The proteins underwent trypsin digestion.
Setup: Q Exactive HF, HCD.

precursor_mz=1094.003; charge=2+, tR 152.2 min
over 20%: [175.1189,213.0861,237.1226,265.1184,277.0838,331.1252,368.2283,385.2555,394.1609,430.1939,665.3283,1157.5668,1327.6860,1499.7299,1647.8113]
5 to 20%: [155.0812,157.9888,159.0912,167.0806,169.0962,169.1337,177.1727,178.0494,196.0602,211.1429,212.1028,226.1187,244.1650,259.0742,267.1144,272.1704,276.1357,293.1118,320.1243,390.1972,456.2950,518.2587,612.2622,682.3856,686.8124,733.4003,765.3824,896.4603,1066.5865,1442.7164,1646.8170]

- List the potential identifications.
  TYEM[+15.9949]FGDGLNFYNYAPIR 0.99

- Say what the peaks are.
  169.0962 internal AP
175.1189 y1
211.1429 internal PI
237.1226 a2
259.0742 internal EM[+15.9949]-H2O
265.1184 b2
277.0838 internal EM[+15.9949]
293.1118 internal YE
320.1243 internal FGD
368.2283 y3-NH3
385.2555 y3
394.1609 b3
456.2950 y4
733.4003 y6
896.4603 y7
1157.5668 y9
1327.6860 y11
1442.7164 y12
1499.7299 y13
1646.8170 y14
1647.8113 y14 isotope

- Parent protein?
  Subtilase-like serine protease (VLE, A9ZNH0), residues 1028 to 1045.

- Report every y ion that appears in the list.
  y1, y3, y4, y6, y7, y9, y11, y12, y13 and y14.